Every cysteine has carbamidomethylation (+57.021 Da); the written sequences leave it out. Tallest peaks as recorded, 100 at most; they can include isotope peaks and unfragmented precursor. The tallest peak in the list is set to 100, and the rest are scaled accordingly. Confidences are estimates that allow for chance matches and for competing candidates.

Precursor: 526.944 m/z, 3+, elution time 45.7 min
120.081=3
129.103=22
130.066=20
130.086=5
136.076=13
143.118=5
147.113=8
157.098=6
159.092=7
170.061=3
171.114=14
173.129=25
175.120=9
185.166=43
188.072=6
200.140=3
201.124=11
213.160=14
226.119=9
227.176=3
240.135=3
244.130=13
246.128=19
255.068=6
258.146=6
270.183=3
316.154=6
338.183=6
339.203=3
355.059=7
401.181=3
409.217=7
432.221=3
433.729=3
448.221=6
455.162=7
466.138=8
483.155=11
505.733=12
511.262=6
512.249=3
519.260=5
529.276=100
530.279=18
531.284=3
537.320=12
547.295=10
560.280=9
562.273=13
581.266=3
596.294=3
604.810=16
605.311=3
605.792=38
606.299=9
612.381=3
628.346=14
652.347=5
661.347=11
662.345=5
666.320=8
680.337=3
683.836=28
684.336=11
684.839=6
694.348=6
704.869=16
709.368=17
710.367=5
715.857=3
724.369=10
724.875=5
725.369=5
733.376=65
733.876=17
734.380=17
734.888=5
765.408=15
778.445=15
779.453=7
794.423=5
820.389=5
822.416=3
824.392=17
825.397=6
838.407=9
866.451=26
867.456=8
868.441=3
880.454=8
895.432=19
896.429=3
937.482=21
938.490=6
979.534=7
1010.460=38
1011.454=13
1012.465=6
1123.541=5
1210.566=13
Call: LVGVSIDADGDKAYR
Posterior probability: 99%
PTMs: none
Calculated mass: 1577.8049 Da
Explained intensity: 45%
Bonds covered: 14 of 14
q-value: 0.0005
Fragment annotation: Imm-Y at 136.08, y1 at 175.12, a2 at 185.17, b2 at 213.16, int(GVS-H2O) at 226.12, int(GVS) at 244.13, b3 at 270.18, int(SID) at 316.15, y2 at 338.18, y3 at 409.22, y8(2+) at 448.22, y9(2+) at 505.73, y4 at 537.32, y10(2+) at 562.27, y11(2+) at 605.79, y11(2+) M+1 at 606.30, y5 at 652.35, y13(2+) at 683.84, y13(2+) M+1 at 684.34, y13(2+) M+2 at 684.84, b14-NH3(2+) at 694.35, y6 at 709.37, y6 M+1 at 710.37, y14-H2O(2+) at 724.37, y14-H2O(2+) M+1 at 724.88, y14(2+) at 733.38, y14(2+) M+1 at 733.88, y14(2+) M+2 at 734.38, y14(2+) M+3 at 734.89, y7 at 824.39, y7 M+1 at 825.40, y8 at 895.43, y8 M+1 at 896.43, y9 at 1010.46, y10 at 1123.54, y11 at 1210.57
Likely interfering peptide: IGSLDNITHVPGGGNK [z=3] - y1 at 147.11, b2 at 171.11, b3 at 258.15, y5 at 432.22, y6 at 529.28, y7 at 628.35, y8 at 765.41, y9 at 866.45, y10 at 979.53

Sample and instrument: Protease for the digest: trypsin. Fragmentation: HCD; instrument: Q Exactive.